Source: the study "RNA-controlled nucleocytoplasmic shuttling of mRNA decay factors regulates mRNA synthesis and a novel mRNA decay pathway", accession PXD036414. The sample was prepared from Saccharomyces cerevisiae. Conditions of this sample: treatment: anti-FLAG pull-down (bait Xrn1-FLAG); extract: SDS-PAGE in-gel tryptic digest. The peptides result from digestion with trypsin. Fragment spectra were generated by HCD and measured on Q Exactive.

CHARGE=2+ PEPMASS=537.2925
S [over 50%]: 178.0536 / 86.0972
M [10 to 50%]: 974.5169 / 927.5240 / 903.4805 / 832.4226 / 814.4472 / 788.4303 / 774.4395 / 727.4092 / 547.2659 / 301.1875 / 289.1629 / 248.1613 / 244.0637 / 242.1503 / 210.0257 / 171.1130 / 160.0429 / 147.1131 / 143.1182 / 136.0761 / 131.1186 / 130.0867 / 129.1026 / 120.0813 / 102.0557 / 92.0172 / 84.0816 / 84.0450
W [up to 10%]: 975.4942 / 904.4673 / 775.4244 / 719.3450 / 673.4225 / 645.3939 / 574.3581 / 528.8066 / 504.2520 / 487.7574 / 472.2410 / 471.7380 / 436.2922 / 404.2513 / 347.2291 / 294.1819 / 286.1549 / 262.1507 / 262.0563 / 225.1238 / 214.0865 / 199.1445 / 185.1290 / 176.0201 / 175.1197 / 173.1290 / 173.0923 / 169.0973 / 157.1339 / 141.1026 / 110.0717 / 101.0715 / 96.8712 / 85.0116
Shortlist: {"VAEEQLSGIK": "90%"}
Modified residues: none
Molecular formula: C46H80N12O17
Theoretical neutral mass: 1072.5764 Da
Precursor error: -5.6 ppm
Explained intensity: 40%
Cleavages seen: 6 of 9
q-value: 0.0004
Precursor neutral mass: 1072.570 Da
Stretches of unproven order: Q5-L6, S7-I9
Peaks accounted for:
84.0450  imm E-18
84.0816  imm K-17
86.0972  imm L/I
101.0715  imm Q
102.0557  imm E
129.1026  y1-18
130.0867  y1-17
143.1182  a2
147.1131  y1
171.1130  b2
404.2513  y4
487.7574  y9(2+)
645.3939  y6
774.4395  y7
903.4805  y8
974.5169  y9